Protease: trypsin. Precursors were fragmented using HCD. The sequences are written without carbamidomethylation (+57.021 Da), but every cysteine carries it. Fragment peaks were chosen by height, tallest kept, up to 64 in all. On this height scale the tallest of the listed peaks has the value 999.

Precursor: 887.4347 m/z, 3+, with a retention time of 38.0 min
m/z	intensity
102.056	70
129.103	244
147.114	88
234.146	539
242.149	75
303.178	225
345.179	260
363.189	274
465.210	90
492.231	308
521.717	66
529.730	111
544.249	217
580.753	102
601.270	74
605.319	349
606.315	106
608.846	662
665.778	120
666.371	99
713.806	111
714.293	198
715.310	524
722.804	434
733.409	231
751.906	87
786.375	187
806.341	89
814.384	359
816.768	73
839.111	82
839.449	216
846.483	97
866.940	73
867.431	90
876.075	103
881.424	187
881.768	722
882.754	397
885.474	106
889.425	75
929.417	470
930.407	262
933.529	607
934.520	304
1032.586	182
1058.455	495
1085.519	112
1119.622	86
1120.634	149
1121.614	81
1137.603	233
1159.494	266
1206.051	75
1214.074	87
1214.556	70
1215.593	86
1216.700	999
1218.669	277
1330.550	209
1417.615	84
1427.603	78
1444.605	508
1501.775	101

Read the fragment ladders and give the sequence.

Precursor (3+) at m/z 887.4347: neutral mass 2659.282 Da.

y series, read from the C-terminus, beginning at water plus a proton (19.018):
y1 147.114: +128.096 = K
y2 234.146: +87.032 = S
y3 363.189: +129.043 = E
y4 492.231: +129.042 = E
y5 605.319: +113.088 = L/I
y6 733.409: +128.090 = K
y7 846.483: +113.074 = L/I
y8 933.529: +87.046 = S
y9 1032.586: +99.057 = V
y10 1119.622: +87.036 = S
y? 1501.775: +382.153 = residues left unassigned
Final y -> MH+: 1158.51 = residues left unassigned

Series: b; read from: N-terminus; start: a proton (1.007):
b? 544.249: +543.242 = residues left unassigned
b? 601.270: +57.021 = G
b? 715.310: +114.040 = N
b? 814.384: +99.074 = V
b? 929.417: +115.033 = D
b? 1058.455: +129.038 = E
b? 1159.494: +101.039 = T
b? 1330.550: +171.056 = perhaps G + N (order unknown)
b? 1444.605: +114.055 = N

Given the precursor mass, the b ion at 1444.605 and the y ion at 1119.622 break bonds that are 97.07 apart: P

From these steps alone: <543.242>GNVDET<171.056>NPSVSLKLEESK. L stands for leucine or isoleucine, which have the same mass.

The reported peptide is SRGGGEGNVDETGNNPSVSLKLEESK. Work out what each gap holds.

The gap of 543.242 is SRGGGE, calculated 543.240.
The gap of 171.056 is GN, calculated 171.064.
Its calculated mass is 2659.269 Da, and the precursor gives 2659.282.

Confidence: confident
Peak annotations:
  147.11 y1 +K
  234.15 y2 +S
  363.19 y3 +E
  492.23 y4 +E
  605.32 y5 +L
  733.41 y6 +K
  846.48 y7 +L
  933.53 y8 +S
  1032.59 y9 +V
  1119.62 y10 +S
  1216.70 y11 +P
  608.85 y11++
  1501.78 y14 +GNN
  544.25 b6
  601.27 b7 +G
  715.31 b8 +N
  814.38 b9 +V
  929.42 b10 +D
  465.21 b10++
  1058.46 b11 +E
  529.73 b11++
  1159.49 b12 +T
  1330.55 b14 +GN
  665.78 b14++
  1444.61 b15 +N
  722.80 b15++
  1214.07 b24++
  129.10 y1-H2O
  345.18 y3-H2O
  1427.60 b15-NH3
  713.81 b15-H2O++
  714.29 b15-NH3++
  806.34 b17-NH3++
  881.42 p-H2O+++
  881.77 p-NH3+++
  102.06 E immonium